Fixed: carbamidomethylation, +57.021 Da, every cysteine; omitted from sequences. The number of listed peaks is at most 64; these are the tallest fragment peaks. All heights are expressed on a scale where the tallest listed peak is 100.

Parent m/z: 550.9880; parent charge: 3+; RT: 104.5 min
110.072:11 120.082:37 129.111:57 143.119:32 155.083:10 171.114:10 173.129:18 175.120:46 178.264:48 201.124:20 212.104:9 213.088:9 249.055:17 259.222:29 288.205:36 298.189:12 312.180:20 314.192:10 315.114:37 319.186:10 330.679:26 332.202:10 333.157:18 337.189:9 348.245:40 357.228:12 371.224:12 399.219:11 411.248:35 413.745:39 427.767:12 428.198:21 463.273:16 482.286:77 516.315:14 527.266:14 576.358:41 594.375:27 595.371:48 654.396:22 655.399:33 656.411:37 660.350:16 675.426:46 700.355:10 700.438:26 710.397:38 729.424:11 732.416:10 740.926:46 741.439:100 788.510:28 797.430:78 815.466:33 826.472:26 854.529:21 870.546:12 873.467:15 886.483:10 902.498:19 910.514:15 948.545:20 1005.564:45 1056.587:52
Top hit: AVGRPIFLSDLAVHR
Match confidence: very high
Mods: none
Protein's organism: Rhizobium etli
Identified fragments: H immonium 110.07 | F immonium 120.08 | a2 143.12 | b2 171.11 | internal LS-CO 173.13 | y1 175.12 | internal LS 201.12 | y5^2+ 298.19 | y2 312.18 | b7^2+ 371.22 | y7^2+ 399.22 | y3 411.25 | b8^2+ 427.77 | y4 482.29 | b6 594.38 | y5 595.37 | y6 710.40 | y13-NH3^2+ 732.42 | y13^2+ 740.93 | b7 741.44 | y7 797.43 | b8 854.53 | y8 910.51 | b10 1056.59

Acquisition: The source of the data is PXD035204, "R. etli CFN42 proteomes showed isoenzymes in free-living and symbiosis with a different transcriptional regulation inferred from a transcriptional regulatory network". Sampled organism(s): Rhizobium etli CFN 42. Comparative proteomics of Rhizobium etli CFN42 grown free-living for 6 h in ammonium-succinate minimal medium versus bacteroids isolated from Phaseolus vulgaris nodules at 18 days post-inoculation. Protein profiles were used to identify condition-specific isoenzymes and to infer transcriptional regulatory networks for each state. Conditions of this sample: strain: CFN42; material: bacteroids from root nodules; setting: symbiosis with Phaseolus vulgaris; time: 18 days post-inoculation. The digesting enzyme was trypsin. Instrument used: LTQ. Fragmentation used: HCD.